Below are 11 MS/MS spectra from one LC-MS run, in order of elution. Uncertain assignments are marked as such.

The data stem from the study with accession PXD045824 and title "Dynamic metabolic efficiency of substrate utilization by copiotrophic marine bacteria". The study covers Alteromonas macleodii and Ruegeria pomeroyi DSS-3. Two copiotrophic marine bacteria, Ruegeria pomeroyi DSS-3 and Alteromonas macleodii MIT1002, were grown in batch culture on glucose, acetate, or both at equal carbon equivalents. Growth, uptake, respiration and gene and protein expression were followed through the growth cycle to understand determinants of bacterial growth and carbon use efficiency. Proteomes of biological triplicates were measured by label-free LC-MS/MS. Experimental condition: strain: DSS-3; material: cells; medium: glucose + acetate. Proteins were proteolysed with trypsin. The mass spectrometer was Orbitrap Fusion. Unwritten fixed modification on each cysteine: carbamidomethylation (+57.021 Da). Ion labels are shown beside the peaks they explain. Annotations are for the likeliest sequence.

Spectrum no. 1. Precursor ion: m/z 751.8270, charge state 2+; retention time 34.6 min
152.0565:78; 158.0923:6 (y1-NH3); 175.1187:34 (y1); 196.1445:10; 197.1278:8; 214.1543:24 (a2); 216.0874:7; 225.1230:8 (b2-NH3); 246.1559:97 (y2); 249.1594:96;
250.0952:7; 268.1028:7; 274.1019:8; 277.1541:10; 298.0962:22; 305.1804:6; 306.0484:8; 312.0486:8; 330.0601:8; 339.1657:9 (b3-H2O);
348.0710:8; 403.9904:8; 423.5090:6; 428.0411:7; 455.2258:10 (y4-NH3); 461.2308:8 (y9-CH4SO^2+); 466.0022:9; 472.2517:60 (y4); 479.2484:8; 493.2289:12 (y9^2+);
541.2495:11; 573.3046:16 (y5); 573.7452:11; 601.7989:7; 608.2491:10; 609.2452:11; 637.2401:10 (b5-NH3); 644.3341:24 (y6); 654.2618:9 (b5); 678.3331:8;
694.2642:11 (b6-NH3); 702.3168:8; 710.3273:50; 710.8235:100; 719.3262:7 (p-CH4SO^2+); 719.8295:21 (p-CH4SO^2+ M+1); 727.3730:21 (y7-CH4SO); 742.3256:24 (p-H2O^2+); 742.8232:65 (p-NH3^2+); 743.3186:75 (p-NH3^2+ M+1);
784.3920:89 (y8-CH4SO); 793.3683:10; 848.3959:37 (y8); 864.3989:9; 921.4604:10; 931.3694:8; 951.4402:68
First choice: QLDCHGM[Oxidation]ATPEAR via the M+1 peak
How sure: 98%
Molecular formula: C59H96N20O22S2
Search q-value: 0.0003
Protein: Glucose-6-phosphate 1-dehydrogenase (zwf-2, Q5LP19)
Position in protein: 131-143
Order taken from the database: Q1-C4, G6-M7, P10-E11

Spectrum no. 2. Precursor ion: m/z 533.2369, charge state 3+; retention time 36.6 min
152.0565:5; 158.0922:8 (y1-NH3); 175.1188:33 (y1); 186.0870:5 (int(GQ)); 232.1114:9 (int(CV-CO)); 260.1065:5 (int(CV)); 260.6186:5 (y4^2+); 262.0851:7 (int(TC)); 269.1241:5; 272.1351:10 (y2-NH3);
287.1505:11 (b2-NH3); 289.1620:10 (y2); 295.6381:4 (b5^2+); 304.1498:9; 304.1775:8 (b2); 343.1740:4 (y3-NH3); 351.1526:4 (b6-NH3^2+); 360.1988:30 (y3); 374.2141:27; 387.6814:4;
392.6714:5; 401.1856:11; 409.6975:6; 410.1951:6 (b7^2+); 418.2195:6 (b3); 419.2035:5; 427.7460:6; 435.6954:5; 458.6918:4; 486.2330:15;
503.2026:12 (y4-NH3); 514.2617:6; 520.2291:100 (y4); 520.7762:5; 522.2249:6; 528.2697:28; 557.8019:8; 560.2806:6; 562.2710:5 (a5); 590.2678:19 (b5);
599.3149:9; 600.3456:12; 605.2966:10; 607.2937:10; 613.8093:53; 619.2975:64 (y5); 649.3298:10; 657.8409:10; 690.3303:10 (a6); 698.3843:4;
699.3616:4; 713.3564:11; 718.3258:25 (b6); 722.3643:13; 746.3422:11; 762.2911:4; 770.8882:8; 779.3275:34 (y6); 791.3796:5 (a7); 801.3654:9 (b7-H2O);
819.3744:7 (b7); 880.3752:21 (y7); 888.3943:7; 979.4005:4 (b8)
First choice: FRNN[Deamidated]GQTCVCANR
How sure: 75%
Could also be: FRN[Deamidated]NGQTCVCANR (confidence 20%)
These differ only in where the modification sits.

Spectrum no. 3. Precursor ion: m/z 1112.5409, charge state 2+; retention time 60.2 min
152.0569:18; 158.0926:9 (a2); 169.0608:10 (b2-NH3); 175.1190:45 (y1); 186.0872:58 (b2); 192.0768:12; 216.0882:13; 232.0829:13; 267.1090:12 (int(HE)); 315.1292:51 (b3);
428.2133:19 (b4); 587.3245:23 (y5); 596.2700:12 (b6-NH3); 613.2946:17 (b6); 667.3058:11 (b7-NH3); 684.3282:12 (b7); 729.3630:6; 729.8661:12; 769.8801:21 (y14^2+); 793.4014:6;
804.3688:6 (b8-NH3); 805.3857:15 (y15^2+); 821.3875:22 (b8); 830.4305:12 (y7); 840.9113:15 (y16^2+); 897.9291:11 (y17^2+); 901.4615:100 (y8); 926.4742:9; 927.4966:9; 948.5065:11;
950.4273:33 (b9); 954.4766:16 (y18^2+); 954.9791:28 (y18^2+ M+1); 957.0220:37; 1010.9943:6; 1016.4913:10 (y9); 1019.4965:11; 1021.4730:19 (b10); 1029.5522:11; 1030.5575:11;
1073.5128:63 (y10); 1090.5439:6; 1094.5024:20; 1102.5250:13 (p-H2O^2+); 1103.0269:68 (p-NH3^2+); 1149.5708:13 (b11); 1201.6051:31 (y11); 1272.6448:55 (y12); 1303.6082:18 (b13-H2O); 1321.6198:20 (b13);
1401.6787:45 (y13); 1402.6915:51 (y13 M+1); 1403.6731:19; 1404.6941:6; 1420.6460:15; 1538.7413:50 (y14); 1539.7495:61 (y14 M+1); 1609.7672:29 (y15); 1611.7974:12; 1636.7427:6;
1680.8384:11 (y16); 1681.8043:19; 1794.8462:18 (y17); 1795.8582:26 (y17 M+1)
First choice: NAEINAAHEAKGDAGWGNQIR via the M+2 peak
How sure: 99%
Molecular formula: C93H144N32O32
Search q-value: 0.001
Protein: Peptide chain release factor 2 (prfB, Q5LQA8)
Position in protein: 301-321
Order taken from the database: N1-A2, G15-W16, G17-I20

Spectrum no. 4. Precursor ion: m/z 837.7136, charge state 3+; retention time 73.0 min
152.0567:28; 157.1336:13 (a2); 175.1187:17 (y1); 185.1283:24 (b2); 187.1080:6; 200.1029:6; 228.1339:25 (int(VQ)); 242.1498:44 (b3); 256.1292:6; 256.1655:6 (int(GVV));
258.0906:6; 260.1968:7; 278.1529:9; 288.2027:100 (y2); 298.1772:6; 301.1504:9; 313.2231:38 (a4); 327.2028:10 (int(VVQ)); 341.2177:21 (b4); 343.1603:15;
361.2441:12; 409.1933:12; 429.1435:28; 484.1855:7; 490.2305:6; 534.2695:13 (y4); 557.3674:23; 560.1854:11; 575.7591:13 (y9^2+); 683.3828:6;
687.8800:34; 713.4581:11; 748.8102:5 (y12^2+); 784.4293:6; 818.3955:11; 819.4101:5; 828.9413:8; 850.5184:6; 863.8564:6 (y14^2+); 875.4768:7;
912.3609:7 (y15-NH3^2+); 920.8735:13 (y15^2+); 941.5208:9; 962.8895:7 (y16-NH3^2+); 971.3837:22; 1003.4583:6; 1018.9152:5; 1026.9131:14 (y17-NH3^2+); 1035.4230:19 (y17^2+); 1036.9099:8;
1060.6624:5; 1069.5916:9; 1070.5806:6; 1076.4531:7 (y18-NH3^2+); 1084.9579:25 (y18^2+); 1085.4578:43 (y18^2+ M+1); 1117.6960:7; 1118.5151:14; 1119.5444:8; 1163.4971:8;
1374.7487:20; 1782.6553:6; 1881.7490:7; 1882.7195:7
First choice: LAGVVQTNTECADNARCDMDLR via the M+2 peak
How sure: 99%
Molecular formula: C98H165N33O38S3
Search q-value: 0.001
Protein: 3-dehydroquinate dehydratase (SPO1135, Q5LUB9)
Position in protein: 42-63
Order taken from the database: L1-A2, Q6-T7, T9-E10, C11-D13, N14-D18, M19-D20

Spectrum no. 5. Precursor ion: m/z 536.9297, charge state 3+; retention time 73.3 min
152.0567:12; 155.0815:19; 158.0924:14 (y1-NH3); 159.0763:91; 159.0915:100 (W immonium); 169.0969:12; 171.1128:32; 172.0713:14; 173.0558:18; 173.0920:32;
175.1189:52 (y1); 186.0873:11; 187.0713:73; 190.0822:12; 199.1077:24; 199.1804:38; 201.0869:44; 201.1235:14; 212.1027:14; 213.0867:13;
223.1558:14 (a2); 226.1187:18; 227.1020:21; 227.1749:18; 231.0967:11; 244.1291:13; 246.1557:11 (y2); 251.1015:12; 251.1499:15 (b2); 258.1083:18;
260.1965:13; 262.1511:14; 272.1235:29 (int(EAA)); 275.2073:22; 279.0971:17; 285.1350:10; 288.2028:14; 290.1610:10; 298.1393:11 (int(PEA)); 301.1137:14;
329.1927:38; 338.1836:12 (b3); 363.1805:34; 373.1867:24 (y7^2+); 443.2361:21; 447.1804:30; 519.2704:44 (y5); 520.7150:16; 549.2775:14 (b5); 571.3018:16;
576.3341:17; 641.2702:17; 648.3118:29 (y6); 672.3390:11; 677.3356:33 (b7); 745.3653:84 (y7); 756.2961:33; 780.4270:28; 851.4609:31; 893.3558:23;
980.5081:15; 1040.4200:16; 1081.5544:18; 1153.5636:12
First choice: HISPNAGWPEAAMAR via the M+1 peak
How sure: 99%
Molecular formula: C70H106N22O20S
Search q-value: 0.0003
Protein: Cobalamin biosynthesis protein CobD (cobD, Q5LNI0)
Position in protein: 229-243
Order taken from the database: H1-I2, P4-N5, A6-G7, A11-M13

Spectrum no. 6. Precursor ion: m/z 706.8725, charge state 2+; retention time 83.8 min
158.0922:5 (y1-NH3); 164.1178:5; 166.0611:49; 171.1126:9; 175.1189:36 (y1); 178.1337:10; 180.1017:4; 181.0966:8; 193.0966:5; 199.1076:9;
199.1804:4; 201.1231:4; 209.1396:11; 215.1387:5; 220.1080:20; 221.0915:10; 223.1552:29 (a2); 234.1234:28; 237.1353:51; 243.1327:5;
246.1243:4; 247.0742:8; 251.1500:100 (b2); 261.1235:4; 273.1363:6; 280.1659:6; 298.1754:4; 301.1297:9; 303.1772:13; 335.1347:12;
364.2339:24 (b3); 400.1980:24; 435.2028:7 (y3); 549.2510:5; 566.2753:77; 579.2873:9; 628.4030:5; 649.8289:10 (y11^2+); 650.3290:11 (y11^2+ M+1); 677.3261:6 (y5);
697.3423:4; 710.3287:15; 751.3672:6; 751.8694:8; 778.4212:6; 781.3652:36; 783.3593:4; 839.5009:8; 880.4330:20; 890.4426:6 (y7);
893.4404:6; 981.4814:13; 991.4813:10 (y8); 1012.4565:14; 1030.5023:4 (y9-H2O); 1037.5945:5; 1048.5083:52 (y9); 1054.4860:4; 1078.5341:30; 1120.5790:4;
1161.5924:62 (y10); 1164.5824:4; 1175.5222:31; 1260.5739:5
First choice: LHLGTNVLEMER via the M+1 peak
How sure: 99%
Molecular formula: C60H102N18O19S
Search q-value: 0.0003
Protein: Glutathione reductase (gor, Q5LTT4)
Position in protein: 226-237
Order taken from the database: N6-V7, L8-E9, M10-E11

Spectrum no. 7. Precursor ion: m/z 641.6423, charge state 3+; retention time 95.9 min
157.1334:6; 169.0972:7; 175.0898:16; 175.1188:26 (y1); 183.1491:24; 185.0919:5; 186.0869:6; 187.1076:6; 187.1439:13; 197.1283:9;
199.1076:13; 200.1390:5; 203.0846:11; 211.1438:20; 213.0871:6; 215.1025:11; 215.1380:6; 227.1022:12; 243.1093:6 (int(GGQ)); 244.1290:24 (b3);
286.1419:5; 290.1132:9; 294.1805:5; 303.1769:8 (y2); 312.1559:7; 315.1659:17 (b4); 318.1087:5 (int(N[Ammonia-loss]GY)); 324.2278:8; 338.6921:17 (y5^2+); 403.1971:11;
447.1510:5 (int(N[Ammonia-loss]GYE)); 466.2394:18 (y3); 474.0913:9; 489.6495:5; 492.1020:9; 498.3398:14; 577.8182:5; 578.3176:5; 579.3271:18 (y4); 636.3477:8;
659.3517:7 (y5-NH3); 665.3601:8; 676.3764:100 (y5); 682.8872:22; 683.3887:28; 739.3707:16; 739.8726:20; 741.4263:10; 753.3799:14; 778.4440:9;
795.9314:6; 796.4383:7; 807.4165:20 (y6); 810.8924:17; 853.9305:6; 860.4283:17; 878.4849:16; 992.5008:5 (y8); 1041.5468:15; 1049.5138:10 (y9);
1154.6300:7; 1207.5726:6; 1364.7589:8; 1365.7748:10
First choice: SGVAIN[Ammonia-loss]GYEGGQMPLYQR
How sure: 70%

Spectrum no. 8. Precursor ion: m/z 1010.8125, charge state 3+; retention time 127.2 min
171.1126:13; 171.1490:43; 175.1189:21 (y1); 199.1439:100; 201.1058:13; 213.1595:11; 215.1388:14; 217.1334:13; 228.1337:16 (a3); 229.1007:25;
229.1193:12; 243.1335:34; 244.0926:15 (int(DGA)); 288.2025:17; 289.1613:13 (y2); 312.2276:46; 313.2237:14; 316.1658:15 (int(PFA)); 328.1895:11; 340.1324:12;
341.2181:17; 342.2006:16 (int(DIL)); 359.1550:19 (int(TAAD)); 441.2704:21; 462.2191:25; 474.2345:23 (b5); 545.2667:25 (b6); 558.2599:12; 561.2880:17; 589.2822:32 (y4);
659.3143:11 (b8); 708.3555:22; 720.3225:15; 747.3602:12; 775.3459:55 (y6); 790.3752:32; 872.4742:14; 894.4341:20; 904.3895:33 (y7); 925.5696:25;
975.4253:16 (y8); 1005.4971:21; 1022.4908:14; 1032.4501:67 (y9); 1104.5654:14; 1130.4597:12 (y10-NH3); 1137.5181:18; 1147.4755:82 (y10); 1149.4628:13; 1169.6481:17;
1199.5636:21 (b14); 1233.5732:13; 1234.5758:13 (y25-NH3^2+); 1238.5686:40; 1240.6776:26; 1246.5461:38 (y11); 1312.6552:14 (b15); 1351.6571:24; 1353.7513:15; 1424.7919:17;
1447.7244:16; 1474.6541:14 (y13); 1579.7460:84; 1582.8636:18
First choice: ASPFAAGGPGTGDILTAADLVDGAEGENWNR via the M+1 peak
How sure: 99%
Molecular formula: C130H197N37O47
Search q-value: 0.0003
Protein: Chaperonin, 33 kDa (hslO, Q5LWH7)
Position in protein: 196-226
Order taken from the database: A1-A5, P9-I14, T16-A18, D19-L20, G26-E27, N28-W29

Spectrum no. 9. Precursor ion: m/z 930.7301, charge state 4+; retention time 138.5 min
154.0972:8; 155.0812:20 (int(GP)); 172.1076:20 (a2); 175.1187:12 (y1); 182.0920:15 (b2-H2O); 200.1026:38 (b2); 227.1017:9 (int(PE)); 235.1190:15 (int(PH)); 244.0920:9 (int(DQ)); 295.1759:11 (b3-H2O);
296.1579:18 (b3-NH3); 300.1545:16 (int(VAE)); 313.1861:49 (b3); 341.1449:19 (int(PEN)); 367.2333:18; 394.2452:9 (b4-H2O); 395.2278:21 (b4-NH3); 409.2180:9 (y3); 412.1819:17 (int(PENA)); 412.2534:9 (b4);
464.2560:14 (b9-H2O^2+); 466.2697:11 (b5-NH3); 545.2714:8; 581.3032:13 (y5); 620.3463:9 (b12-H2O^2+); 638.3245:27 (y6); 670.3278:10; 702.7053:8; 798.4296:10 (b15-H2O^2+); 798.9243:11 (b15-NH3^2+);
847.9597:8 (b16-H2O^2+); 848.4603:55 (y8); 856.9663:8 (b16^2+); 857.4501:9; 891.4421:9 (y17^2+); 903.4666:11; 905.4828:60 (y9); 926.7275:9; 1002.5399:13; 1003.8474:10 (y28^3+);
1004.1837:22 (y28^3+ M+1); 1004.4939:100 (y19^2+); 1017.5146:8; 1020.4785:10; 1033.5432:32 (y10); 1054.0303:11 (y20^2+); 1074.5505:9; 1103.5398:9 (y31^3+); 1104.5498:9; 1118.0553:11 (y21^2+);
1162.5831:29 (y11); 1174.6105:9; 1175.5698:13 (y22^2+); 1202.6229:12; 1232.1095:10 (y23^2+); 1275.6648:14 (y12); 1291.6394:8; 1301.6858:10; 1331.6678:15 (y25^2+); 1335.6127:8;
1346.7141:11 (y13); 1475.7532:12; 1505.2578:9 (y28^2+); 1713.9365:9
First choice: QALVAEVPHLAQIDQVPENAVEALEQGPLGTASFR with a sodium ion in place of a proton (+21.982 Da); the site is not settled
How sure: 90%
Protein: NADH-quinone oxidoreductase (nuoG, Q5LPS5)
Position in protein: 603-637

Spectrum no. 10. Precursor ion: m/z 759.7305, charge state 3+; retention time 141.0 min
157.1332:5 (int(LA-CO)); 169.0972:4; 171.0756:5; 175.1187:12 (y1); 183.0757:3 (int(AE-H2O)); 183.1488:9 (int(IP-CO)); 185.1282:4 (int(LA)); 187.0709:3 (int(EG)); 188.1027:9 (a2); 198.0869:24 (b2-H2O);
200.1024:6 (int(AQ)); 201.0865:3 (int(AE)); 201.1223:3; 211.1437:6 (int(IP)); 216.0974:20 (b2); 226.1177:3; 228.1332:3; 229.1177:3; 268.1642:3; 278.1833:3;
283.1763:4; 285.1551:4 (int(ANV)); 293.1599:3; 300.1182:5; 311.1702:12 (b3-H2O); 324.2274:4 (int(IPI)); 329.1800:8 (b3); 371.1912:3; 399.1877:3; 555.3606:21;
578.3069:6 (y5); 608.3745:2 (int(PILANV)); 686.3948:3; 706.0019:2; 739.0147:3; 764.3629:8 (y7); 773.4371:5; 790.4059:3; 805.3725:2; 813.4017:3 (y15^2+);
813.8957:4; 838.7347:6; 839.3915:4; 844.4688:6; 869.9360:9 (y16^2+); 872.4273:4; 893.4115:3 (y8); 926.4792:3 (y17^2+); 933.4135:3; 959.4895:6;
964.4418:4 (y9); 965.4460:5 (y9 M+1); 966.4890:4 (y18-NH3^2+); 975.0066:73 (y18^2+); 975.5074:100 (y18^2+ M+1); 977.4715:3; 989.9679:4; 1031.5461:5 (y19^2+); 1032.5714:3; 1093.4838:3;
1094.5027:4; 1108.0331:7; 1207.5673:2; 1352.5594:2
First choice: NTIPILANVLIEAEGEGAQFR and a sodium ion in place of a proton (+21.982 Da), position not fixed by the fragments
How sure: 90%
Protein: Beta sliding clamp (dnaN, Q5LWV3)
Position in protein: 25-45

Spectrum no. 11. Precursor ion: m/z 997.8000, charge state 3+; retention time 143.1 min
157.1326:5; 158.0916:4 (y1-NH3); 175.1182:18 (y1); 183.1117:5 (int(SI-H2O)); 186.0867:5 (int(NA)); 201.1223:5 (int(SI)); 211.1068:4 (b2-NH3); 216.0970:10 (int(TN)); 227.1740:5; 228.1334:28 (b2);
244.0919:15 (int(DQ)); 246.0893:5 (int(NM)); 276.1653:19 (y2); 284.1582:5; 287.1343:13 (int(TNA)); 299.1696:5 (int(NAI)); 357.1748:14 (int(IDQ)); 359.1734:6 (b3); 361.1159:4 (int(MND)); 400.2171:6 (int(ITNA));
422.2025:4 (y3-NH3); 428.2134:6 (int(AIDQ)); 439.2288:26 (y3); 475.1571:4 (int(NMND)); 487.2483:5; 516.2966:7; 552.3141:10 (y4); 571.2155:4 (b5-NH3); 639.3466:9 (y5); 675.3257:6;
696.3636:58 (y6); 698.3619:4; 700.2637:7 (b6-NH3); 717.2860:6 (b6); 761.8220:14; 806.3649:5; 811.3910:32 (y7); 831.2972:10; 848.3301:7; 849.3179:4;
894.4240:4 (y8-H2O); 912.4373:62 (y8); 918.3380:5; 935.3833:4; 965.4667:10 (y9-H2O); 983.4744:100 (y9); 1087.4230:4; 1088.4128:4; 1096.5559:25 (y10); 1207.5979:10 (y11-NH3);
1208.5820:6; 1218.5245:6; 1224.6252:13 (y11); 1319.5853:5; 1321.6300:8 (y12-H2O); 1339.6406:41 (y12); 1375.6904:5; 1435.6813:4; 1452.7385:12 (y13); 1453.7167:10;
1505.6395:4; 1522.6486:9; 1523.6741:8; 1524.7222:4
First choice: LNMNDEM[Oxidation]STSITNAIDQLATDGSLYTR via the M+1 peak
How sure: 95%
Molecular formula: C122H200N34O49S2
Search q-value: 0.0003
Protein: Uncharacterized protein (SPO2721, Q5LPX5)
Position in protein: 21-47
Order taken from the database: L1-N2, N4-E6, M7-A14